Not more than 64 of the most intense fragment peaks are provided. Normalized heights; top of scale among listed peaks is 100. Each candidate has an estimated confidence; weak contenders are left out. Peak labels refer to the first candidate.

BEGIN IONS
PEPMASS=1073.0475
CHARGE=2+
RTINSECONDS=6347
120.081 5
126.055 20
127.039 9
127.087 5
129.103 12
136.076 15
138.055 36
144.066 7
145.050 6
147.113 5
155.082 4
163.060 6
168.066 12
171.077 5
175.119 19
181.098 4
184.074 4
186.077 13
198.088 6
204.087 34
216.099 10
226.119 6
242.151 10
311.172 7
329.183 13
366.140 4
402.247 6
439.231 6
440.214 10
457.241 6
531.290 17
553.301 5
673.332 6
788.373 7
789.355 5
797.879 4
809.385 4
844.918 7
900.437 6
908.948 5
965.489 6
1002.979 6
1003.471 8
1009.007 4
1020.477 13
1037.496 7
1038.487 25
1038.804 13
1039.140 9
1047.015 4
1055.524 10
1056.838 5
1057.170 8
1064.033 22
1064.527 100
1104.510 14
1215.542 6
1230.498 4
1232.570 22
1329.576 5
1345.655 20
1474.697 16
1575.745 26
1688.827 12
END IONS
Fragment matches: 175.119 y1 +R, 402.247 y3 +VQ, 531.290 y4 +E, 809.385 y6 +YD, 1003.471 y7 +H(+57.02), 1104.510 y8 +T, 1232.570 y9 +Q, 1345.655 y10 +I, 673.332 y10 2+, 1474.697 y11 +E, 1575.745 y12 +T, 788.373 y12 2+, 1688.827 y13 +L, 844.918 y13 2+, 908.948 y14 2+ +Q, 965.489 y15 2+ +L, 1009.007 y16 2+ +S, 216.099 b2 +QS, 329.183 b3 +L, 457.241 b4 +Q, 1215.542 y9-NH3, 900.437 y14-NH3 2+, 198.088 b2-H2O, 311.172 b3-H2O, 439.231 b4-H2O, 440.214 b4-NH3, 553.301 b5-NH3, 1064.033 p-H2O 2+, 1064.527 p-NH3 2+, 242.151 int. LQ, 136.076 imm(Y)
Top candidate: QSLQLTEIQTH(+57.02)YDEVQR
Posterior probability: 90%
Chemical formula: C91H145N27O33 | Monoisotopic mass: 2144.0498 Da | Intensity explained: 57% | Bond coverage: 14 of 16 | Observed mass: 2144.080 Da | Order not fixed by the main ion series: Y12-D13, V15-Q16

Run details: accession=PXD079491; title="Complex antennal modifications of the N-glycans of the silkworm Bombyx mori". Organism(s): Bombyx mori. Sample conditions: extract: HILIC glycopeptide enrichment, trypsin in-solution digest. Protein digestion was performed with trypsin. How were the spectra acquired? On Q Exactive HF, using HCD.